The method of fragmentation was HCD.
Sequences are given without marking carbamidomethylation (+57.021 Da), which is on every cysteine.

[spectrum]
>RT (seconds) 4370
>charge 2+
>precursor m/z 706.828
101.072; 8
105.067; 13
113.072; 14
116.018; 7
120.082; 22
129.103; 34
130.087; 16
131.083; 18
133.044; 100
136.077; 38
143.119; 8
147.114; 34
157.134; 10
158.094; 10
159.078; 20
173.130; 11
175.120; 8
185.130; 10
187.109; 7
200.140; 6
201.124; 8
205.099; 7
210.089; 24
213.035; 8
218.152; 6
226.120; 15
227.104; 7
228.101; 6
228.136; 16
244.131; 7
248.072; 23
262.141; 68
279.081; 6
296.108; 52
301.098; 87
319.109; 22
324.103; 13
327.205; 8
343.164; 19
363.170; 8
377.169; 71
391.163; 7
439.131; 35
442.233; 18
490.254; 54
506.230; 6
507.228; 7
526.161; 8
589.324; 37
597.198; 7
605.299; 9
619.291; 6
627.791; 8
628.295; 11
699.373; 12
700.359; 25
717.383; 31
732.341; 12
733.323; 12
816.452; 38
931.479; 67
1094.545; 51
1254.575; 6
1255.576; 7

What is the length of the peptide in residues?
12 residues long.

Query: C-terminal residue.
That is lysine (K).

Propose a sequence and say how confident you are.
- ASCYDVQVIDDK: 0.99

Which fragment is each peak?
immonium Q: 101.07
y1-H2O: 129.10
y1-NH3: 130.09
a2: 131.08
immonium C(cam): 133.04
immonium Y: 136.08
y1: 147.11
b2: 159.08
VQ-CO internal: 200.14
VQ internal: 228.14
y2-H2O: 244.13
SC internal: 248.07
y2: 262.14
CY-CO internal: 296.11
b3-H2O: 301.10
b3: 319.11
CY internal: 324.10
VQV internal: 327.21
DVQ internal: 343.16
y3: 377.17
CYD internal: 439.13
DVQV internal: 442.23
y4: 490.25
YDVQ internal: 506.23
SCYD internal: 526.16
y5: 589.32
b5: 597.20
y10++: 627.79
y10++ isotope: 628.30
y6-H2O: 699.37
y6-NH3: 700.36
y6: 717.38
y7: 816.45
y8: 931.48
y9: 1094.55
y10: 1254.58
y10 isotope: 1255.58

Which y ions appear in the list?
y1, y2, y3, y4, y5, y6, y7, y8, y9 and y10.

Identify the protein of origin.
Acyl-coenzyme A synthetase ACSM2B, mitochondrial (ACSM2B, Q68CK6), residues 387 to 398.